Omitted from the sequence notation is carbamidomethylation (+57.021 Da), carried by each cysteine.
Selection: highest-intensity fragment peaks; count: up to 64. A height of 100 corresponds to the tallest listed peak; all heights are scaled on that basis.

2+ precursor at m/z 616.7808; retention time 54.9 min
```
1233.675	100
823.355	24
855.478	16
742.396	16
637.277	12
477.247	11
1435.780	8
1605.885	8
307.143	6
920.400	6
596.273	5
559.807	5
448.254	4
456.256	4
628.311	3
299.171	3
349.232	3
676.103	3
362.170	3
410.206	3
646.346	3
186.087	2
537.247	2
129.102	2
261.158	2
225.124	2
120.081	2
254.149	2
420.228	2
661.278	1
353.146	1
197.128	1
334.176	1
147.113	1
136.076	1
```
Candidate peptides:
  (pyro)-QLGQWCGLCK (confidence 99%)
Bond coverage: 7 of 9
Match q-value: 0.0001
Source protein: 40S ribosomal protein S12 (CHLRE_04g214503v5, A8J9T0)
Precursor neutral mass: 1231.547 Da
What each peak is: {"823.355": "y6", "637.277": "y5", "477.247": "y4", "307.143": "y2", "596.273": "b5", "299.171": "LGQ internal", "410.206": "b4", "129.102": "y1-18", "225.124": "b2", "254.149": "a3", "420.228": "y3", "197.128": "a2", "147.113": "y1"}

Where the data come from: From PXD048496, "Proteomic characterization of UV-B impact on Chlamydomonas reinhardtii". Sample organism: Chlamydomonas reinhardtii. Recorded for this sample: material: cells, membrane-enriched pellet; treatment: control (UV-B blocked); time: 16 h; medium: High Salt Medium. Proteolysis was carried out with trypsin. Instrument | Q Exactive HF.